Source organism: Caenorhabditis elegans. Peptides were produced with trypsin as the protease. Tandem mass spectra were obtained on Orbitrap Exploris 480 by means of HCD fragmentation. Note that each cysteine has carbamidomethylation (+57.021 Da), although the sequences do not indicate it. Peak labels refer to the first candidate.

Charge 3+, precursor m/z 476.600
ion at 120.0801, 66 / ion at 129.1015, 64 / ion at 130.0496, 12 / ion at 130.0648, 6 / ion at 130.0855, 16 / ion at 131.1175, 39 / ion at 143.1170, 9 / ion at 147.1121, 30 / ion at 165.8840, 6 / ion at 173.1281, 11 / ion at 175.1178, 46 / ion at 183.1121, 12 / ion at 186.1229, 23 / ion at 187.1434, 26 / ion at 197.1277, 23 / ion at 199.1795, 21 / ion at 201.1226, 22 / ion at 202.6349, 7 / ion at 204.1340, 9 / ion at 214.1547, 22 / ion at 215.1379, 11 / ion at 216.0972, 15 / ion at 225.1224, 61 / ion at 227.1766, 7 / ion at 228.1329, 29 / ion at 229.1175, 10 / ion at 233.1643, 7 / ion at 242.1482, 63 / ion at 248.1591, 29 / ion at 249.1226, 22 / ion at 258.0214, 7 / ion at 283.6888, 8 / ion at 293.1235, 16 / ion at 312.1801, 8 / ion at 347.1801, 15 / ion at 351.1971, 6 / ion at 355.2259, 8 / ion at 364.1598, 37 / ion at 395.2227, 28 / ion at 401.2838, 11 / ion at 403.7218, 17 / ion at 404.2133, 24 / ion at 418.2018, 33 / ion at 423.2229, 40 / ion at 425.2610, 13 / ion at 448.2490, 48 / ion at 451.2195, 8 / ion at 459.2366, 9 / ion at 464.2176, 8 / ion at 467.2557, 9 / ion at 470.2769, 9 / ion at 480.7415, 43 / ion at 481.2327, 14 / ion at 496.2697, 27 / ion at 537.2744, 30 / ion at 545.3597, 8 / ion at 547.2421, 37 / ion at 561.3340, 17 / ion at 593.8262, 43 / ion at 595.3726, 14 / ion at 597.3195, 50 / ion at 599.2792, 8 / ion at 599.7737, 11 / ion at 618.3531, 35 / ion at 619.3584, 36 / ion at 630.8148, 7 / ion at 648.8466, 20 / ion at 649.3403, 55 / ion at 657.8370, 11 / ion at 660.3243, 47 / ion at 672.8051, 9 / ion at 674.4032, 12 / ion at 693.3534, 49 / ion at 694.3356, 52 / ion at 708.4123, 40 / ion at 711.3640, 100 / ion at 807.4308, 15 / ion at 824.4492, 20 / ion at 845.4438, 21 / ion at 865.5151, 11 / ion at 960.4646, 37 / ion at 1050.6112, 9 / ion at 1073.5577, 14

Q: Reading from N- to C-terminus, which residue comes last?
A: R, that is, arginine.

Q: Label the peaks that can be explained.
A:
b2 242.1482
b2-NH3 225.1224
y12-NH3++ 649.3403
y6 660.3243
y1 175.1178
y11++ 593.8262
y9++ 480.7415
y8++ 423.2229
y9 960.4646
y5 547.2421
y4 418.2018
y10++ 537.2744
a2 214.1547
y8 845.4438
y12-H2O++ 648.8466
y10 1073.5577
y12++ 657.8370
b3 355.2259

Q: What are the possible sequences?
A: {"IQILDGKLEGADR": "99%"}

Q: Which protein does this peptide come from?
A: Kinesin like protein-15 (klp-15, Q9NL41), residues 179 to 191.

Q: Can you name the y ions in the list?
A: y1, y4, y5, y6, y8, y9, y10, y11 and y12.